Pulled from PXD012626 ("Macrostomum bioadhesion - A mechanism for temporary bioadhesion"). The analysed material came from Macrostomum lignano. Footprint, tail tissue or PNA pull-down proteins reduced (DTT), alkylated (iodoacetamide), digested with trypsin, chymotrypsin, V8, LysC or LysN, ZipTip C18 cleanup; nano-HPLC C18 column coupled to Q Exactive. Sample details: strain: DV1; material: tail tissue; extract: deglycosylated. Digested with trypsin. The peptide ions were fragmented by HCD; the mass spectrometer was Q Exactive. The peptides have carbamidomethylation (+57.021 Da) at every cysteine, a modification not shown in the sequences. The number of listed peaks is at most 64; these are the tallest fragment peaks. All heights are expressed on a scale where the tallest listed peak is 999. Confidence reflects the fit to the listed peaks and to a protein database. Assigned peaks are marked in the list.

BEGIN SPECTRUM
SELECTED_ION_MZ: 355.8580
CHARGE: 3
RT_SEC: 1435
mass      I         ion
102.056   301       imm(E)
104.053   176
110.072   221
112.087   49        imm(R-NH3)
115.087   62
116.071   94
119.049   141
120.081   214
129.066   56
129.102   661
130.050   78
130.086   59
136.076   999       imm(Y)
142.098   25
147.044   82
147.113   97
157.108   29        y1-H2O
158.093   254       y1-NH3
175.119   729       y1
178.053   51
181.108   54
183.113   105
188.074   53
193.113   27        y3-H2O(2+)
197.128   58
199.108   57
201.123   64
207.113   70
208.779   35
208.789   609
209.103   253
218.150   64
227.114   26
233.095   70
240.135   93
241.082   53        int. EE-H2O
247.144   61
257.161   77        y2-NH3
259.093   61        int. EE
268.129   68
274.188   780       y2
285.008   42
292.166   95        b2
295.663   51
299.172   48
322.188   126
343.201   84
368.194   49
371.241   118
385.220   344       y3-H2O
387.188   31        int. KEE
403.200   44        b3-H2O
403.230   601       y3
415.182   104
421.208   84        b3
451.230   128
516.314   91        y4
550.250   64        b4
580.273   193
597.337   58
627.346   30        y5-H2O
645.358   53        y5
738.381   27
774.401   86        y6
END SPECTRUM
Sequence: YKEELEVR
Confidence in the match: 0.99
Competing matches: -
Formula: C47H76N12O16 | Theoretical neutral mass: 1064.5502 Da | Matched intensity: 51% | Backbone bonds with an ion: 6 of 7 | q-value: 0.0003 | Observed mass: 1064.552 Da | Residues the ladder does not order: Y1-K2